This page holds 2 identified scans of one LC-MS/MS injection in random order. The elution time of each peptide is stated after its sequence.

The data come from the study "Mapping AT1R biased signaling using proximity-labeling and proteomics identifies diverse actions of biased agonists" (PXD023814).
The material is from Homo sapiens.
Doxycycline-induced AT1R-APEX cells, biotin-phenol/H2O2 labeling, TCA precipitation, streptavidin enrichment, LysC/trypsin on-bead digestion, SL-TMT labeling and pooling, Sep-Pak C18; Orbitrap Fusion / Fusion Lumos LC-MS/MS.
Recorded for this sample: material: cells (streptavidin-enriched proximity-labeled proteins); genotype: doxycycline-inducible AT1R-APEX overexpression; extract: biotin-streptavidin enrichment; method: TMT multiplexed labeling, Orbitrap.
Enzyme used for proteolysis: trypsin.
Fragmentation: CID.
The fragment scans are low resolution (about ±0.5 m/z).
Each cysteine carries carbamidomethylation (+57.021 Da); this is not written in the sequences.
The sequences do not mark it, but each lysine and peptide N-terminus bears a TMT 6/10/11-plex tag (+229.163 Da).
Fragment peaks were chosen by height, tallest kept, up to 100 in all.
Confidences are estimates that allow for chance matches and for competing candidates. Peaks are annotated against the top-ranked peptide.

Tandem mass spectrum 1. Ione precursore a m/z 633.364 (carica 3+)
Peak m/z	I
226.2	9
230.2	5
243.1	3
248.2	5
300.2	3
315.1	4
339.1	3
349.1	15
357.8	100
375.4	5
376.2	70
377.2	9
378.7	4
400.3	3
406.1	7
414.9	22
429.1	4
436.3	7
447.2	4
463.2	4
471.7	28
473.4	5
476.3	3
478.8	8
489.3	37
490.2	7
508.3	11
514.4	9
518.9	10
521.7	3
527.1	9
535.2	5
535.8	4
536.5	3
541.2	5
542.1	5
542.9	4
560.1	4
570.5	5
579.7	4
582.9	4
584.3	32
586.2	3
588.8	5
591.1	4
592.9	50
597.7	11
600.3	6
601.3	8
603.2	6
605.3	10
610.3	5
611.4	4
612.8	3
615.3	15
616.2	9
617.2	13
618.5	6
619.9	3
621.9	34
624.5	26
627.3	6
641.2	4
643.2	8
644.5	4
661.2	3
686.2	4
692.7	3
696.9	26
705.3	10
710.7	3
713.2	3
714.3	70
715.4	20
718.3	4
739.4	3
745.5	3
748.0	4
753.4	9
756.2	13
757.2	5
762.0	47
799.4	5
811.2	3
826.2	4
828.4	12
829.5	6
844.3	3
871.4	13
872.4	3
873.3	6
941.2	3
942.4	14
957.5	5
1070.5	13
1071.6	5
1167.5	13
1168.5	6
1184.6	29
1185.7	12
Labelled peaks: {"a1": 315.1, "y4++": 357.8, "y1": 376.2, "y1 isotope": 377.2, "b2": 400.3, "y5++": 414.9, "b7++": 471.7, "y6++": 478.8, "y2": 489.3, "y2 isotope": 490.2, "y7++": 514.4, "b9++": 592.9, "y3-NH3": 600.3, "a4": 615.3, "y3": 617.2, "b10++": 641.2, "b4": 643.2, "y10++": 692.7, "b11++": 705.3, "y4": 714.3, "y4 isotope": 715.4, "b12++": 762.0, "y5": 828.4, "y5 isotope": 829.5, "b6": 871.4, "b6 isotope": 872.4, "b7": 942.4, "b8": 1070.5, "b8 isotope": 1071.6, "b9-NH3": 1167.5, "b9-NH3 isotope": 1168.5, "b9": 1184.6, "b9 isotope": 1185.7}
Putative peptide: IGNEIDAQNPQIK
Probability: 0.99
Retention time: 12.4 min

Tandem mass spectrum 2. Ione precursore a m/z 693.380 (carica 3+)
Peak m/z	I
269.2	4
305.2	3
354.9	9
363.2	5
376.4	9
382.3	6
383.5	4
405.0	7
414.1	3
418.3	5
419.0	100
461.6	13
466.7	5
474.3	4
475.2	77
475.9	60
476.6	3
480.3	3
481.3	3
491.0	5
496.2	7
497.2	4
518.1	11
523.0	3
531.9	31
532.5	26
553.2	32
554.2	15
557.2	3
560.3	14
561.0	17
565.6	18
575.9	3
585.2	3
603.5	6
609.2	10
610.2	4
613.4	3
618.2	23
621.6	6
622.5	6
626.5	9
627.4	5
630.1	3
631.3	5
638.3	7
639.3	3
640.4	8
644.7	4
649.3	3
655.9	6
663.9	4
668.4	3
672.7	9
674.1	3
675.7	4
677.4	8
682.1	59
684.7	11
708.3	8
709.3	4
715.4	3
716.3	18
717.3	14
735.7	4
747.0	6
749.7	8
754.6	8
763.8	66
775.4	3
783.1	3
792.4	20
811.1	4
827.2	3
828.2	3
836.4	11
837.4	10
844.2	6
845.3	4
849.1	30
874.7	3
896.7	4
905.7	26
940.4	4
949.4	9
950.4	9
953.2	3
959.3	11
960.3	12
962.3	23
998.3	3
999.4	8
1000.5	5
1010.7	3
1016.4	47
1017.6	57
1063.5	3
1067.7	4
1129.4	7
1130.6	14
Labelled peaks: {"y2": 269.2, "b4++": 354.9, "b5++": 419.0, "b6++": 475.2, "y4": 496.2, "b7++": 531.9, "y5": 553.2, "y5 isotope": 554.2, "b8++": 560.3, "y10++": 565.6, "b3": 609.2, "b3 isotope": 610.2, "b9++": 618.2, "b10++": 682.1, "b4": 708.3, "b4 isotope": 709.3, "y6": 716.3, "b11++": 763.8, "b12++": 792.4, "b5": 836.4, "y7": 844.2, "b13++": 849.1, "b14++": 905.7, "b6": 949.4, "y8": 959.3, "b15++": 962.3, "y9": 1016.4, "y10": 1129.4}
Putative peptide: HIEVQILGDQYGNILH
Probability: 0.99
Retention time: 31.5 min